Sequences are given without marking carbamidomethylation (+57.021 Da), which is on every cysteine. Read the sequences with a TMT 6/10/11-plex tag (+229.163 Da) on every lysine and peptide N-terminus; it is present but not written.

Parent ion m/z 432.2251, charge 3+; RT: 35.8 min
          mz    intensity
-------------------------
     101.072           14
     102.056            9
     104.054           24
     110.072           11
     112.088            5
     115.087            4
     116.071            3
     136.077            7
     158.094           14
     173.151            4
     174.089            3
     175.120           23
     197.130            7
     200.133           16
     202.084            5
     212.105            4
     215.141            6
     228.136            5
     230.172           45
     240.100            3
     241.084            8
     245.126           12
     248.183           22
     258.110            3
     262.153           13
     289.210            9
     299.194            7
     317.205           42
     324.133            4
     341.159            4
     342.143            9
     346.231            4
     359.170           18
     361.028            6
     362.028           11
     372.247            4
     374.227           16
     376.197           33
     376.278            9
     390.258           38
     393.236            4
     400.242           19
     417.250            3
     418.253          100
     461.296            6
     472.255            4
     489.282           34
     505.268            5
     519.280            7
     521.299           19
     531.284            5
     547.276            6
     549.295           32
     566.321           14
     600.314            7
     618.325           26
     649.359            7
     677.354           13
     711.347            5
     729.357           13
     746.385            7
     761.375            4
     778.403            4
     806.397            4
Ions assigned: {"imm Q": 101.072, "imm E": 102.056, "imm M": 104.054, "imm R-17": 112.088, "y1-17": 158.094, "NS-28 internal": 174.089, "y1": 175.120, "NS internal": 202.084, "LN internal": 228.136, "whole tag": 230.172, "QE-18 internal": 240.100, "y2-17": 245.126, "QE internal": 258.110, "y2": 262.153, "a1": 289.210, "b1": 317.205, "y3-17": 359.170, "y3": 376.197, "a2": 390.258, "b2-18": 400.242, "b2": 418.253, "y4-17": 472.255, "y4": 489.282, "a3": 521.299, "b3-18": 531.284, "b3": 549.295, "y5-18": 600.314, "y5": 618.325, "a4": 649.359, "b4": 677.354, "y6-17": 729.357, "y6": 746.385, "a5": 778.403, "b5": 806.397}
Match: STMQELNSR
Confidence: near certain
Molecular formula: C49[13C]4H92N15[15N]O19S
Calculated mass: 1293.6550 Da
Precursor error: -1.2 ppm
Matched intensity: 74%
Bonds covered: 8 of 8
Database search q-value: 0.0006
Protein match: Keratin, type I cytoskeletal 9 (KRT9, P35527)
Protein positions: 155-163
Species: Homo sapiens
Precursor neutral mass: 1293.653 Da
Order not fixed by the main ion series: none

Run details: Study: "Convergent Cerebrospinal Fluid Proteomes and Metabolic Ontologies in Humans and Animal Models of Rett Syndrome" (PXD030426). The study covers Homo sapiens and Rattus norvegicus. Protease used: trypsin. Acquired on Orbitrap Fusion Lumos with HCD.